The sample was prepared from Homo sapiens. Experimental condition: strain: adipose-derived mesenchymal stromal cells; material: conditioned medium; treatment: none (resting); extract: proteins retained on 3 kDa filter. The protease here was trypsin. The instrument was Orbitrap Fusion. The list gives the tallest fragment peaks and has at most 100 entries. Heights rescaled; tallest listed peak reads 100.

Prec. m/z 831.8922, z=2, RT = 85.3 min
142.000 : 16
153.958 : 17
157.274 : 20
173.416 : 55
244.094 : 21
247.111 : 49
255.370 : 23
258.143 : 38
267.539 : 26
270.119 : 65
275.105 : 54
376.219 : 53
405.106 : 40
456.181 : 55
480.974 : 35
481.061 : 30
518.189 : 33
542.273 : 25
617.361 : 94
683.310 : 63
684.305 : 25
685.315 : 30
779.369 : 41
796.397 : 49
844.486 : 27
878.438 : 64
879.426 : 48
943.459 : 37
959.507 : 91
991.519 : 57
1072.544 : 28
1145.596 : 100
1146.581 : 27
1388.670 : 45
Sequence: IC[+58.0055]DQWDNLGALTQK (90%)
Theoretical neutral mass: 1661.7719 Da
Mass error: -1.2 ppm
Bond coverage: 6 of 13
Protein match: Alpha-actinin-1 (ACTN1, P12814)
Organism: Homo sapiens
Measured neutral mass: 1661.770 Da
Order taken from the database: I1-C2, D3-Q4, N7-L8, G9-L11, T12-K14
What each peak is:
1145.596,y10
617.361,y6
959.507,y9
275.105,b2
376.219,y3
247.111,a2
1388.670,y12
405.106,int(C[+58.0055]DQ)
258.143,y2-NH3
518.189,b4
844.486,y8